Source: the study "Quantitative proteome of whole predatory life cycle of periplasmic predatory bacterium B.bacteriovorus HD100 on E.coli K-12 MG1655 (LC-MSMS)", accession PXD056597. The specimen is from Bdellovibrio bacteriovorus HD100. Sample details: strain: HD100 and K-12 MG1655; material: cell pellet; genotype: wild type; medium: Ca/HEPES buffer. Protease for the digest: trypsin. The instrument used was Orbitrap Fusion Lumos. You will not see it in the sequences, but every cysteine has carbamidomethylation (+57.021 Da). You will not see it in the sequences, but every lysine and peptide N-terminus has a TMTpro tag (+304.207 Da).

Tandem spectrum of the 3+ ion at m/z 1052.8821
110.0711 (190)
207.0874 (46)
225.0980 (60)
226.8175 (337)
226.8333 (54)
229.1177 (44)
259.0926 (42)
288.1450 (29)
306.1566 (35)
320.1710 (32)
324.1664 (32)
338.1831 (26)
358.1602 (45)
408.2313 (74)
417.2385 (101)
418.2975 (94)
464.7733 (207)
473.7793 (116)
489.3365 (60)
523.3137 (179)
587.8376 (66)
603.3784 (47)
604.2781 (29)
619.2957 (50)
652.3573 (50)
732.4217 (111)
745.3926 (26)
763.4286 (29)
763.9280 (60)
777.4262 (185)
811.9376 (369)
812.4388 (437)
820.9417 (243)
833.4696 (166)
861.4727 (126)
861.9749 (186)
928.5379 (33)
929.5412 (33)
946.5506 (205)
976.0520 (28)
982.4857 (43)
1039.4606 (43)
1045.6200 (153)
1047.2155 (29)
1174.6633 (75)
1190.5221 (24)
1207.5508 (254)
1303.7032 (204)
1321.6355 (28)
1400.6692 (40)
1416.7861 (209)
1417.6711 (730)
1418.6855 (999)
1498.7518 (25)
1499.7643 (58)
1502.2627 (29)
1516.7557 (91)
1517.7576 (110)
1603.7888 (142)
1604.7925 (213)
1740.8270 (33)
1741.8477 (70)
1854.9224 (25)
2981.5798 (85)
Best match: LANETLVEELHSVPLPASFGENMQAR (prob. 99%)
Chemical formula: C132[13C]7H223N35[15N]2O44S
Theoretical neutral mass: 3155.6246 Da
Error: -0.0 ppm
Backbone bonds with an ion: 15 of 25
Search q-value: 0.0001
Protein match: 3,4-dihydroxy-2-butanone 4-phosphate synthase (ribA, Q6MIV8)
Protein positions: 202-227
Neutral mass: 3155.624 Da
Residues whose order the peaks leave open: V13-L15, P16-A17, S18-E21, N22-R26
Fragment assignments: 619.2957: y5; 1039.4606: y9; 1207.5508: y11; 604.2781: y11 2+; 1516.7557: y14; 1603.7888: y15; 418.2975: b1; 489.3365: b2; 603.3784: b3; 732.4217: b4; 833.4696: b5; 946.5506: b6; 1045.6200: b7; 1174.6633: b8; 1303.7032: b9; 1416.7861: b10; 777.4262: b11 2+; 820.9417: b12 2+; 1190.5221: y11-NH3; 1400.6692: y13-NH3; 1498.7518: y14-H2O; 928.5379: b6-H2O; 811.9376: b12-H2O 2+; 861.4727: b13-H2O 2+; 207.0874: int(HS-H2O); 225.0980: int(HS); 229.1177: int(VE); 259.0926: int(EE); 306.1566: int(HSV-H2O); 320.1710: int(LHS-H2O); 324.1664: int(HSV); 338.1831: int(LHS); 358.1602: int(VEE); 110.0711: immonium H; 812.4388: b12-H2O 2+ iso1; 861.9749: b13-H2O 2+ iso1; 929.5412: b6-H2O iso1; 1517.7576: y14 iso1; 1604.7925: y15 iso1